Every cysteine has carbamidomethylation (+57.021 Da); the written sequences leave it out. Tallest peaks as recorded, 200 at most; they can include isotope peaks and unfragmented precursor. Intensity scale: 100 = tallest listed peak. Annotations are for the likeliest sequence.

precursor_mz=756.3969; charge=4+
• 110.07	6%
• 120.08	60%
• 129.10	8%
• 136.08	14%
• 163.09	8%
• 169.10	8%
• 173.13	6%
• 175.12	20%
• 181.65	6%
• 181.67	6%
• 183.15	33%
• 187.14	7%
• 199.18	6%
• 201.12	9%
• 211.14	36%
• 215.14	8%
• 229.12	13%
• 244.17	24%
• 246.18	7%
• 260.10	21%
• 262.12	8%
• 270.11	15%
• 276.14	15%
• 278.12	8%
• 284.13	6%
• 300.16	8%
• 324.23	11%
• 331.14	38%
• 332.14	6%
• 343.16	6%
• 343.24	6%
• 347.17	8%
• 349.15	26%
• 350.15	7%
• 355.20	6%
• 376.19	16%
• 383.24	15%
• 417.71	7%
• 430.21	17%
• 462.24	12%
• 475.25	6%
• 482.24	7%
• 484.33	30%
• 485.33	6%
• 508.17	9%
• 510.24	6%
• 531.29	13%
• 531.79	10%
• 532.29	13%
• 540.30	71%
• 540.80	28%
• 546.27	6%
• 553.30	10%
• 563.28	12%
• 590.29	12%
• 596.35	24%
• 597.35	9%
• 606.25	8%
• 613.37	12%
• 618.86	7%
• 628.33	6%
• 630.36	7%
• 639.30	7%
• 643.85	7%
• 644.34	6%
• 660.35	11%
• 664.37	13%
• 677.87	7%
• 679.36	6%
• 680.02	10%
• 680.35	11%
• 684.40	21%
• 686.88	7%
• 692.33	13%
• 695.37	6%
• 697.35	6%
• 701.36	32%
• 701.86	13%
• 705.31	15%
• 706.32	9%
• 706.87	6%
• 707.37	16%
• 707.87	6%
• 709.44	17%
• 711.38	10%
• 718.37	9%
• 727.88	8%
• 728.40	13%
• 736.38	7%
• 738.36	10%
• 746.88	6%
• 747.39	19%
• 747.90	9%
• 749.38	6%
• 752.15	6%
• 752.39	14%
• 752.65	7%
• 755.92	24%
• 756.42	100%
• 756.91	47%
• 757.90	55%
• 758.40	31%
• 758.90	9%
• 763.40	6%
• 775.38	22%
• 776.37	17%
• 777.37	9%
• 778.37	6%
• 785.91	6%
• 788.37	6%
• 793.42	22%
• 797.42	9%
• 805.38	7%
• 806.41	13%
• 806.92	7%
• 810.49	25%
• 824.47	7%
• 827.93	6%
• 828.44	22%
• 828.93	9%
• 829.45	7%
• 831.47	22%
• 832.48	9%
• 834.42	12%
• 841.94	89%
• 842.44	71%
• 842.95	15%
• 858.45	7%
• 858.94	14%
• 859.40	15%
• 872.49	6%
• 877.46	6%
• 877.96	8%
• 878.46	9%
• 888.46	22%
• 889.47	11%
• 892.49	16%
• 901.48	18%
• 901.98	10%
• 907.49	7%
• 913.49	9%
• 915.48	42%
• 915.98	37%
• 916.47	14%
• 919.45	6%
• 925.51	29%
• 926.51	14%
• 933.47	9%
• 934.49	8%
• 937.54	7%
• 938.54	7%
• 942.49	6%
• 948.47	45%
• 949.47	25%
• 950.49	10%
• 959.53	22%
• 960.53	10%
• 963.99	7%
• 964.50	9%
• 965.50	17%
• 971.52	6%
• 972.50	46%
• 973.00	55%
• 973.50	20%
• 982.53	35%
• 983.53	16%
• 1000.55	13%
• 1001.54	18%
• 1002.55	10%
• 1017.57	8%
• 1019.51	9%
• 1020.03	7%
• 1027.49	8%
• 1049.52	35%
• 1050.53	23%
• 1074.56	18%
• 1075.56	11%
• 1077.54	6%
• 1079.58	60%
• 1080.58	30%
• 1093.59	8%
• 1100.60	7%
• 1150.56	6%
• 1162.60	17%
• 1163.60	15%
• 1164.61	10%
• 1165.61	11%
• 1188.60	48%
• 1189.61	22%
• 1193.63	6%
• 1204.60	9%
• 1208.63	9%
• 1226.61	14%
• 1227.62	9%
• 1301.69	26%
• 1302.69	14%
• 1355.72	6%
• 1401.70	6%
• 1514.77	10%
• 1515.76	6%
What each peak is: [(841.94, "b15^2"), (540.30, "y10^2"), (842.44, "b15^2 M+1"), (120.08, "Imm-F"), (1079.58, "y10"), (973.00, "b17^2 M+1"), (972.50, "b17^2"), (915.48, "b16^2"), (915.98, "b16^2 M+1"), (982.53, "y9"), (701.36, "b12^2"), (1080.58, "y10 M+1"), (925.51, "y8"), (540.80, "y10^2 M+1"), (810.49, "y7"), (596.35, "y5"), (973.50, "b17^2 M+2"), (430.21, "internal PAFN"), (965.50, "y9-17"), (709.44, "y6"), (983.53, "y9 M+1"), (376.19, "b3"), (383.24, "y3"), (270.11, "internal PGD"), (842.95, "b15^2 M+2"), (926.51, "y8 M+1"), (701.86, "b12^2 M+1"), (229.12, "b2"), (531.29, "y10-18^2"), (590.29, "b5"), (531.79, "y10-18^2 M+1"), (1514.77, "b13"), (738.36, "b20^3"), (964.50, "b17-17^2 M+1"), (718.37, "b6"), (797.42, "b7-18"), (1208.63, "y22-17^2"), (201.12, "a2"), (129.10, "y1-18"), (907.49, "y8-18"), (963.99, "b17-17^2"), (246.18, "y2"), (643.85, "b11^2"), (1515.76, "b13 M+1"), (475.25, "b4"), (752.15, "p-17^4"), (749.38, "b13-17^2"), (110.07, "Imm-H"), (1193.63, "y11"), (1401.70, "b12")]
Proposed sequence: LDFVDKPSLRDDIPAFNPGDTINVHVK (confidence 99%)
Mods: none
Molecular formula: C136H212N36O42
Calculated mass: 3021.5560 Da
Error: +0.8 ppm
Backbone bonds with an ion: 18 of 26
Neutral mass: 3021.558 Da
Order taken from the database: L1-D2, P7-D11, P14-A15, N23-V24, V26-K27
Looks chimeric with: AFGAYLIDQPLM(+15.99)R (2+), giving y1 175.12, b3 276.14, b4 347.17, b5 510.24, y4 532.29, y5 660.35, y7 888.46, y8 1001.54, y9 1164.61

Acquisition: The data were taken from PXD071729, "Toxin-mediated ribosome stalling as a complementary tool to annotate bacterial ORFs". This one is from Mycobacterium tuberculosis H37Rv. Proteolysis: trypsin. Mass spectrometer: Orbitrap Eclipse.